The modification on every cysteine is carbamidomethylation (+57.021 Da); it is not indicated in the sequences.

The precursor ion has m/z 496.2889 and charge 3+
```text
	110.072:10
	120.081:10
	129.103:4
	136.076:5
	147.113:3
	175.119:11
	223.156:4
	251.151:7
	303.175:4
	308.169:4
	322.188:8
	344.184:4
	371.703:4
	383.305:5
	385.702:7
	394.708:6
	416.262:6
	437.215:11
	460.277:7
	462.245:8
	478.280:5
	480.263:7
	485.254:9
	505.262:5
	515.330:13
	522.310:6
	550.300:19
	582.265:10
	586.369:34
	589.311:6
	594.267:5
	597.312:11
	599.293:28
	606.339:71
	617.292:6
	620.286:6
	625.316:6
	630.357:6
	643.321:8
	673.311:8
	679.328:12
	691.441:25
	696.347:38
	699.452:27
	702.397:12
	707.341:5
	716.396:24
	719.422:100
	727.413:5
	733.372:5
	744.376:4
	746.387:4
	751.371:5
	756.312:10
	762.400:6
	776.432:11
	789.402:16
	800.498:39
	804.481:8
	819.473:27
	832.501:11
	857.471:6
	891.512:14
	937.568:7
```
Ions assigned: 110.072 -> imm(H), 175.119 -> y1+, 223.156 -> a2+, 251.151 -> b2+, 322.188 -> int ALH, 344.184 -> b6++, 385.702 -> b7-H2O++, 394.708 -> b7++, 416.262 -> y3+, 437.215 -> b4+, 460.277 -> y8-H2O++, 515.330 -> y4+, 550.300 -> b5+, 586.369 -> y5+, 699.452 -> y6+, 800.498 -> y7+, 937.568 -> y8+
Candidates: {"HLDALHTIAVQLR": 0.99}
Calculated mass: 1485.8416 Da; Precursor mass error: +2.2 ppm; Matched intensity: 27%; Backbone bonds with an ion: 9 of 12; Observed mass: 1485.845 Da; Order not shown by the fragments: H1-L2, D3-A4, Q11-L12

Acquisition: Species in the dataset: Homo sapiens and Toxoplasma gondii RH. Conditions of this sample: strain: RH AP2XII-1 mAID / AP2XI-2 mAID; material: infected human foreskin fibroblast cells; genotype: AP2XII-1 and AP2XI-2 conditional double knockdown (auxin-inducible degron); treatment: indole-3-acetic acid (AP2 depletion); time: 48 h; medium: DMEM with 10% fetal bovine serum. The proteins were cleaved with trypsin. MS instrument: Q Exactive HF.